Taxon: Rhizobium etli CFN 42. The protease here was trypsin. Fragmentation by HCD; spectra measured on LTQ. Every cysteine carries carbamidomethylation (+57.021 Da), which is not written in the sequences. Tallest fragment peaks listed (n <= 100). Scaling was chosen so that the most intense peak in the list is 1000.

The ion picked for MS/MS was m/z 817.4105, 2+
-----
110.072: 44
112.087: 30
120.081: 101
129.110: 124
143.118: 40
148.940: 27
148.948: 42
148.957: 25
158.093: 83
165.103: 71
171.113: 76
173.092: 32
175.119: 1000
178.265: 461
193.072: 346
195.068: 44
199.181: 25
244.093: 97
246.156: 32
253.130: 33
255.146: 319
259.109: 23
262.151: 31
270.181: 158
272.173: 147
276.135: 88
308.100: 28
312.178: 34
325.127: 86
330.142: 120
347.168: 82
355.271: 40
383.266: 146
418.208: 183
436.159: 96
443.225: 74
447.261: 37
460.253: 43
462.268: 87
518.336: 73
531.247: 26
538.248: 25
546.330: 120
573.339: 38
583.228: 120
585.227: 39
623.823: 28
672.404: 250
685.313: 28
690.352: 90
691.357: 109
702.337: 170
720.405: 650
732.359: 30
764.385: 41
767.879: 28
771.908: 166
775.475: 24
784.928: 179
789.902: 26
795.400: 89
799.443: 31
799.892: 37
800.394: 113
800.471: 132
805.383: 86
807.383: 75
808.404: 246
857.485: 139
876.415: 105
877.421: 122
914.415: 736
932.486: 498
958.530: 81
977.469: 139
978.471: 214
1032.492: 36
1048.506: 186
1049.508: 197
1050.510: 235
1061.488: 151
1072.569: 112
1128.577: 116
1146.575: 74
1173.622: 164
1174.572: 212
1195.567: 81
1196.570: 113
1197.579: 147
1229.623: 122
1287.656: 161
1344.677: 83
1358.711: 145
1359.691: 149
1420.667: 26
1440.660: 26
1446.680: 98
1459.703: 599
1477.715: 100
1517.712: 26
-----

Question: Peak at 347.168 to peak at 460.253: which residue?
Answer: The match is leucine or isoleucine (L/I): gap 113.085, residue mass 113.084.

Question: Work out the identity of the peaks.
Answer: 175.119 y1, 347.168 y3, 460.253 y4, 573.339 y5, 720.405 y6, 932.486 y8, 732.359 y13^2, 767.879 y14^2, 171.113 b2, 702.337 b7, 914.415 b9, 1061.488 b10, 531.247 b10^2, 1174.572 b11, 1287.656 b12, 1344.677 b13, 1459.703 b14, 158.093 y1-NH3, 330.142 y3-NH3, 443.225 y4-NH3, 1128.577 y10-NH3, 1229.623 y11-NH3, 1446.680 y13-NH3, 1517.712 y14-NH3, 685.313 b7-NH3, 143.118 a2, 1146.575 a11, 808.404 precursor-H2O^2, 112.087 imm(R-NH3), 120.081 imm(F)

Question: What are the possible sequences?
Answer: VAGCTGRPDFIIGDR
Estimated probability: 0.99

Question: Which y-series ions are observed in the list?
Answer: y1, y3, y4, y5, y6, y8, y13 and y14.

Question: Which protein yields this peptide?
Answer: Probable N-formylglutamate amidohydrolase protein (RHE_CH03574, Q2K4A6), residues 179 to 193.

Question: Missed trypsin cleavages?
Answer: No missed cleavages.